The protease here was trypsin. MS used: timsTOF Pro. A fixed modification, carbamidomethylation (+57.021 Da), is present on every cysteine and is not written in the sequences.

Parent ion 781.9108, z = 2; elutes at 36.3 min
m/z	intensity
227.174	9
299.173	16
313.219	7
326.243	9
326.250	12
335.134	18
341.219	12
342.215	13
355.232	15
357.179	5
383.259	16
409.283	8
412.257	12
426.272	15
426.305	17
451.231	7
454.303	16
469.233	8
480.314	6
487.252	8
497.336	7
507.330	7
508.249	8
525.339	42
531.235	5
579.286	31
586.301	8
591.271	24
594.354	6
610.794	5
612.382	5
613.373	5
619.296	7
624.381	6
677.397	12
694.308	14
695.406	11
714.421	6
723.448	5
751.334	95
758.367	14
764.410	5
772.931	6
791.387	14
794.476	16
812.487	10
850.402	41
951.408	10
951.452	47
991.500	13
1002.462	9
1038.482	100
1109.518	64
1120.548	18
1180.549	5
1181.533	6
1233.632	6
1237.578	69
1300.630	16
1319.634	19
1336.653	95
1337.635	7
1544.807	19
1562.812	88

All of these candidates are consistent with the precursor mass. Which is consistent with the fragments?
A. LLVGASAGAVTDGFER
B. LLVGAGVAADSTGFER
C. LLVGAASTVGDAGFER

C - LLVGAASTVGDAGFER. Series b and y, matched ions: 13 for A, 11 for B and 19 for C.

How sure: 99%
Ion assignments: y10 at 1038.482, y14 at 1336.653, y7 at 751.334, p at 1562.812, y13 at 1237.578, y11 at 1109.518, y9 at 951.452, b6 at 525.339, y8 at 850.402, y5 at 579.286, y14-NH3 at 1319.634, a5 at 426.305, b9-H2O at 794.476, b5 at 454.303, int. VGAA at 299.173, b4 at 383.259, y6 at 694.308, int. LVGA at 341.219, b8-H2O at 695.406, b9 at 812.487, b3 at 326.243, b2 at 227.174, y4 at 508.249, b6-H2O at 507.330, y3 at 451.231, y13 2+ at 619.296, b7-H2O at 594.354, y12 at 1180.549